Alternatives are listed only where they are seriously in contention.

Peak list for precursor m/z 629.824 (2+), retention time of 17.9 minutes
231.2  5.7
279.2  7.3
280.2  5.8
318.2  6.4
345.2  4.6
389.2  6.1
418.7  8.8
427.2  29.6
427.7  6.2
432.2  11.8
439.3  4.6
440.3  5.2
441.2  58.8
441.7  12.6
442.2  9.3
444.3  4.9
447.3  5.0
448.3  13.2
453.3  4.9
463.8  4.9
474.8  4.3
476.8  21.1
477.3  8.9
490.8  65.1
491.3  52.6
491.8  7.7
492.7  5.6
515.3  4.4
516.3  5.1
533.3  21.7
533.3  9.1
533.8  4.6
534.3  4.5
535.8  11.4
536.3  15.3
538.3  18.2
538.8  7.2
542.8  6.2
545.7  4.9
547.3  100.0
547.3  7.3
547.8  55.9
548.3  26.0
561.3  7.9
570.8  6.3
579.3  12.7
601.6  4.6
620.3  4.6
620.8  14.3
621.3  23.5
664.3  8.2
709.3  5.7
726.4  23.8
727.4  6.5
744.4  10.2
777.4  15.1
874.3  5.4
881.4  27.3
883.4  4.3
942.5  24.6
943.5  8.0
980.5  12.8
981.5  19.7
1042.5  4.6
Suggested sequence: TSKSEPNHVIF (prob. 0.99)
Modified residues: none; Formula: C56H87N15O18; Calculated monoisotopic mass: 1257.6354 Da; From protein: S-arrestin (SAG, P10523); Position in protein: 7-17; Neutral mass: 1257.633 Da; Peptide ends: one end was not made by the enzyme; Order not fixed by the main ion series: S4-E5, P6-N7
Assigned peaks: {"y2": 279.2, "y6": 726.4, "y8": 942.5, "y9²⁺": 535.8, "y10²⁺": 579.3, "b5": 533.3, "b7": 744.4, "b8": 881.4, "b8²⁺": 441.2, "b9": 980.5, "b9²⁺": 490.8, "b10²⁺": 547.3, "y6-NH3": 709.3, "b5-NH3": 516.3, "parent-H2O²⁺": 620.8, "y8 isotope": 943.5}

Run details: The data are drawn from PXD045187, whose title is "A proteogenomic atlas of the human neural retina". Sample from Homo sapiens. Recorded for this sample: material: neural retina; clinical group: healthy (no visual impairment). The digestion used chymotrypsin. Spectrometer: timsTOF Pro 2. Fragment m/z values are accurate only to about 0.5.